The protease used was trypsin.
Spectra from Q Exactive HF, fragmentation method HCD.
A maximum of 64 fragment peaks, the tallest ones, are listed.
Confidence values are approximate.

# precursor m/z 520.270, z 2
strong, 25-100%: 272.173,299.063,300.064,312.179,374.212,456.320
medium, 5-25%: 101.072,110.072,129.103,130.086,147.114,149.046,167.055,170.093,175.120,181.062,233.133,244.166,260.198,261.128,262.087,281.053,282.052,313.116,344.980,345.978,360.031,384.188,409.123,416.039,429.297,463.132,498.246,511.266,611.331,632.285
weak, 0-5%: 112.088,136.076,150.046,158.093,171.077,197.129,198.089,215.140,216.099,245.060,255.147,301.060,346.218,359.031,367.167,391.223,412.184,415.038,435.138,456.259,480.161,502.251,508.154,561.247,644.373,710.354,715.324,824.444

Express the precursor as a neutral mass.
1038.525 Da, calculated as (m/z − 1.00728) × 2.

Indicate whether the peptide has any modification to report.
The answer is no.

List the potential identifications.
* QSNVIADHR, probability 0.99

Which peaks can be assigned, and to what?
101.072 [a_1] | 110.072 [Imm-H] | 112.088 [Imm-R-NH3] | 158.093 [y_1-NH3] | 175.120 [y_1] | 198.089 [b_2-H2O] | 216.099 [b_2] | 312.179 [y_2] | 313.116 [b_3-NH3] | 412.184 [b_4-NH3] | 498.246 [y_4] | 511.266 [p-H2O++] | 611.331 [y_5] | 710.354 [b_7-H2O] | 824.444 [y_7]

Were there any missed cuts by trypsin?
No missed sites.